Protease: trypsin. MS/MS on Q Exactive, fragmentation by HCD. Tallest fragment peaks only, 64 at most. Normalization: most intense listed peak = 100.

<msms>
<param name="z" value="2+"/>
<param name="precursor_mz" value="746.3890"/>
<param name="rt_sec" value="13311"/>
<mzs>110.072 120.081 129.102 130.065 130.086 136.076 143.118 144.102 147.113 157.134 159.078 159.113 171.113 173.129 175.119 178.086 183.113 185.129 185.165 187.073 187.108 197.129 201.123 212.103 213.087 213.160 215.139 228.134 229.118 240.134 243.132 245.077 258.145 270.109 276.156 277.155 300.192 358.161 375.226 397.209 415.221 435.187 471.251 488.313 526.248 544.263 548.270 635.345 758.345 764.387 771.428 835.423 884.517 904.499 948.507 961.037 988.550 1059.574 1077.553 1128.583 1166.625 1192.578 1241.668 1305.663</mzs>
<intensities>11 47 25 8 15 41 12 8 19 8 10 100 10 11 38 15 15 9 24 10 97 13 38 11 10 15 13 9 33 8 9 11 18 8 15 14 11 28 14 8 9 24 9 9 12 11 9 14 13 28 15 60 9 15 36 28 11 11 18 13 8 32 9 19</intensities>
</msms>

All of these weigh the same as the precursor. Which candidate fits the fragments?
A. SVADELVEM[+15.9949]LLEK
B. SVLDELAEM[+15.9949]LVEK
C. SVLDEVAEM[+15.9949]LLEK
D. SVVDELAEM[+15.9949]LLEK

Option B, SVLDELAEM[+15.9949]LVEK. b and y ions matched in the spectrum: 5 for A, 15 for B, 10 for C and 4 for D.

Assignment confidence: 0.90
Marked peaks: y1-H2O at 129.102, y1-NH3 at 130.086, y1 at 147.113, internal LA-CO at 157.134, a2 at 159.113, internal LA at 185.129, internal VL-CO at 185.165, b2 at 187.108, internal LD-CO at 201.123, internal VL at 213.160, internal EL-CO at 215.139, internal LD at 229.118, internal EL at 243.132, internal DE at 245.077, y2-H2O at 258.145, y2 at 276.156, b3 at 300.192, internal LDE at 358.161, y3 at 375.226, b4-H2O at 397.209, b4 at 415.221, internal LDEL at 471.251, y4 at 488.313, b5-H2O at 526.248, b5 at 544.263, y5 at 635.345, y6 at 764.387, y7-CH4SO at 771.428, y7 at 835.423, y8-CH4SO at 884.517, y8 at 948.507, y9 at 1077.553, y10-CH4SO at 1128.583, y10 at 1192.578, y11-CH4SO at 1241.668, y11 at 1305.663